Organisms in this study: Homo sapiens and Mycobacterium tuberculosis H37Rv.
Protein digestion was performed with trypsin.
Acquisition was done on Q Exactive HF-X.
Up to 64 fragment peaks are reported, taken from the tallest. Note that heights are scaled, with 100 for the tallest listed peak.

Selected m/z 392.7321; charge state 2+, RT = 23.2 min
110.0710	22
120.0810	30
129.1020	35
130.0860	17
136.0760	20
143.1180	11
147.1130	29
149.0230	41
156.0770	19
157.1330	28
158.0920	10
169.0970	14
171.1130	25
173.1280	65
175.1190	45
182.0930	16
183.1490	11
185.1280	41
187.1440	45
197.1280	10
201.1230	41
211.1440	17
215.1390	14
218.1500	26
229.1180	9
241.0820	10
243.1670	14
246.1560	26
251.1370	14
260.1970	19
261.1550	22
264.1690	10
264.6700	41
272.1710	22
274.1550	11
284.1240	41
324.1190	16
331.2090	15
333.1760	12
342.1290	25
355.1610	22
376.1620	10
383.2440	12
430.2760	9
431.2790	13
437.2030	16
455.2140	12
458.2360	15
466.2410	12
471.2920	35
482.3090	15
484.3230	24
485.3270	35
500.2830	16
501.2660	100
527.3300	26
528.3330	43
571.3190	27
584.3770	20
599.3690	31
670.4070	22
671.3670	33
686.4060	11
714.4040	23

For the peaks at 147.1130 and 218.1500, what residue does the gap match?
The observed gap, 71.0370, agrees with the residue mass of alanine (A), 71.0371.

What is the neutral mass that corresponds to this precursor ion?
Computed: 783.450 Da. Method: (m/z − 1.00728) × 2.

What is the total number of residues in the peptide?
The peptide is 8 residues long.

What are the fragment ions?
147.1130	y_1+
218.1500	y_2+
333.1760	y_3+
501.2660	y_5+
251.1370	y_5++
671.3670	y_7+
171.1130	b_2+
129.1020	y_1-H2O+
130.0860	y_1-NH3+
201.1230	y_2-NH3+
143.1180	a_2+
284.1240	int(PAD)
355.1610	int(PADA)

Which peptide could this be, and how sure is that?
LGLPADAK 99%

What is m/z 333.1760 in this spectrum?
m/z 333.1760: y_3+, the last 3 residues (DAK), charge 1+.

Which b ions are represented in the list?
b2.